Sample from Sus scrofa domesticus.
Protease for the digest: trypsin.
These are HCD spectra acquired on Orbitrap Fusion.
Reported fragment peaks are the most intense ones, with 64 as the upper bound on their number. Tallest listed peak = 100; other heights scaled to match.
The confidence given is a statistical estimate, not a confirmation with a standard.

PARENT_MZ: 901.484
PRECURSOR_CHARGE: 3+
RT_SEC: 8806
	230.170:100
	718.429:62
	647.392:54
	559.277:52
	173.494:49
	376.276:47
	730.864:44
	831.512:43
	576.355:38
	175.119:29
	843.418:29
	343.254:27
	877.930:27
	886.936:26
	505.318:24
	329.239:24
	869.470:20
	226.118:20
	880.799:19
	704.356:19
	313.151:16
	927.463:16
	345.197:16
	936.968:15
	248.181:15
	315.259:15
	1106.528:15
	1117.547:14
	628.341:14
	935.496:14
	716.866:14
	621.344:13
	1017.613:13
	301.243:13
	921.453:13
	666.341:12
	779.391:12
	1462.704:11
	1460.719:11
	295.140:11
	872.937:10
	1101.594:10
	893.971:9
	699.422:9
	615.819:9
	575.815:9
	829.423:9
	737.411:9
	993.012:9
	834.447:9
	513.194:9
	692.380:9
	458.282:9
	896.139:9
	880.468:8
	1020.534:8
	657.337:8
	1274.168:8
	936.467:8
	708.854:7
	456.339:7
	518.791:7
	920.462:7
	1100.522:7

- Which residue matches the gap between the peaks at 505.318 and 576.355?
  Difference 71.037, in line with alanine (A) (residue mass 71.037).

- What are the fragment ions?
  376.276 y1, 505.318 y2, 576.355 y3, 647.392 y4, 718.429 y5, 831.512 y6, 1017.613 y8, 329.239 b1, 1117.547 b7, 559.277 b7^2+, 615.819 b8^2+, 666.341 b9^2+, 1460.719 b10, 730.864 b10^2+, 779.391 b11^2+, 843.418 b12^2+, 886.936 b13^2+, 936.467 b14^2+, 993.012 b15^2+, 1100.522 b7-NH3, 657.337 b9-H2O^2+, 877.930 b13-H2O^2+, 927.463 b14-H2O^2+, 301.243 a1, 226.118 PQ internal, 295.140 PQS-H2O internal, 313.151 PQS internal, 230.170 cleaved tag, 936.968 b14^2+ M+1

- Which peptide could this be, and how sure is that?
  {"[TMT6plex]-VWSRDEDITEPQSVLAAAEK[TMT6plex]": "99%"}

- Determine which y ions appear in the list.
  y1, y2, y3, y4, y5, y6 and y8.

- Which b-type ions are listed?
  b1, b7, b8, b9, b10, b11, b12, b13, b14 and b15.

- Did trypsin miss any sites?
  1 skipped, after R4.